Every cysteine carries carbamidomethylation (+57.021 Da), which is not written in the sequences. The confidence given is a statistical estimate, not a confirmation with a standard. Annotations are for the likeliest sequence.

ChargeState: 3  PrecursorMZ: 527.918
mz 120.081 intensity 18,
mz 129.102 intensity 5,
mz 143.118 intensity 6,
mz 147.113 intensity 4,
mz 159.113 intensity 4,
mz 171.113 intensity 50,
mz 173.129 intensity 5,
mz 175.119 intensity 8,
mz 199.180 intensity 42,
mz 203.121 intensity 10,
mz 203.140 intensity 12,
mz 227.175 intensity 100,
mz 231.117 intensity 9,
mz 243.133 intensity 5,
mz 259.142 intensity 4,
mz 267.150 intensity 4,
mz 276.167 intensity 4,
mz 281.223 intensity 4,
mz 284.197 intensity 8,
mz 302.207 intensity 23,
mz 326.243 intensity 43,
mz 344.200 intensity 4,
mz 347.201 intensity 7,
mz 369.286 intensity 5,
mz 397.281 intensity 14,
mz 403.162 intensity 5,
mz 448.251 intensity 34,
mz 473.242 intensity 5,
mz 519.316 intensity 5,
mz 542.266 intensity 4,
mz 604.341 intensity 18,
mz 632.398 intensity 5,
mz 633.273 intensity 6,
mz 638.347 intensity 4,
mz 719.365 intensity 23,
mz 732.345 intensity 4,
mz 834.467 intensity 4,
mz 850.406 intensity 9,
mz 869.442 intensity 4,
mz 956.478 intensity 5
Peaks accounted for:
- 175.12: y1
- 276.17: y2
- 347.20: y3
- 448.25: y4
- 604.34: y6
- 719.37: y7
- 850.41: y8
- 231.12: b2
- 344.20: b3
- 473.24: b4
- 633.27: b5
- 732.35: b6
- 259.14: y2-17
- 203.12: a2
- 403.16: LEC internal
Suggested sequence: MVLECVMN[+0.9840]GVTATR
Conf.: secure, 99%
Modified residues: deamidation on N8 | Formula: C64H112N18O22S3 | Calculated monoisotopic mass: 1580.7361 Da | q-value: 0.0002 | Protein match: Fatty acid-binding protein, adipocyte (FABP4, P48035) | Protein's organism: Bos taurus | Neutral mass: 1580.732 Da | Order not shown by the fragments: M1-V2, G9-V10

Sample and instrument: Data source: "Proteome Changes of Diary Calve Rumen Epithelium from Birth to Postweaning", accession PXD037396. Derived from Bos taurus. Sample details: strain: Holstein; material: rumen epithelium. Protease used: trypsin. Instrument: Q Exactive HF; fragmentation: HCD.